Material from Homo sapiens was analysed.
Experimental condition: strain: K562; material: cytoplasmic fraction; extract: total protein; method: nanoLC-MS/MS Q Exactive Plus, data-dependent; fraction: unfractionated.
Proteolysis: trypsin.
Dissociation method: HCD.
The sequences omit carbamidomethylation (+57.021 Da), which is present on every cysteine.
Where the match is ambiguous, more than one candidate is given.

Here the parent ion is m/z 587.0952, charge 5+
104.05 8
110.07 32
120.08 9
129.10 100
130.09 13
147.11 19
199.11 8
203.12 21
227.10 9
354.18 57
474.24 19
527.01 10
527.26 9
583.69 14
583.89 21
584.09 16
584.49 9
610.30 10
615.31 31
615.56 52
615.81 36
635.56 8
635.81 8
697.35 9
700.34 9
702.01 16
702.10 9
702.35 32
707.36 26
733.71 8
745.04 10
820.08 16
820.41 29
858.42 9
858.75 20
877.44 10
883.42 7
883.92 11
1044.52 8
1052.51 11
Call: KMVDPEKPQLGMIDRWYHPGCFVK, probability 90%
Mods: only the fixed ones
Chemical formula: C133H203N35O34S3
Precursor mass error: +0.1 ppm
Matched intensity: 69%
Bond coverage: 9 of 23
From protein: Poly [ADP-ribose] polymerase 1 (PARP1, P09874)
Species: Homo sapiens
Residues whose order the peaks leave open: K1-V3, P5-E6, P8-L10, G11-Y17, G20-V23
Fragment ions:
104.05 8 imm(M)
110.07 32 imm(H)
120.08 9 imm(F)
129.10 100 y1-H2O
130.09 13 y1-NH3
147.11 19 y1
199.11 8 unassigned
203.12 21 unassigned
227.10 9 unassigned
354.18 57 y6(2+)
474.24 19 b4
527.01 10 unassigned
527.26 9 int(PQLGM)
583.69 14 precursor-NH3(5+)
583.89 21 precursor-NH3(5+) iso1
584.09 16 precursor-NH3(5+) iso2
584.49 9 unassigned
610.30 10 y5
615.31 31 unassigned
615.56 52 unassigned
615.81 36 unassigned
635.56 8 unassigned
635.81 8 unassigned
697.35 9 unassigned
700.34 9 b6
702.01 16 y17(3+)
702.10 9 unassigned
702.35 32 y17(3+) iso1
707.36 26 y6
733.71 8 unassigned
745.04 10 unassigned
820.08 16 y20(3+)
820.41 29 y20(3+) iso1
858.42 9 y21(3+)
858.75 20 y21(3+) iso1
877.44 10 unassigned
883.42 7 y14(2+)
883.92 11 y14(2+) iso1
1044.52 8 b17(2+)
1052.51 11 y17(2+)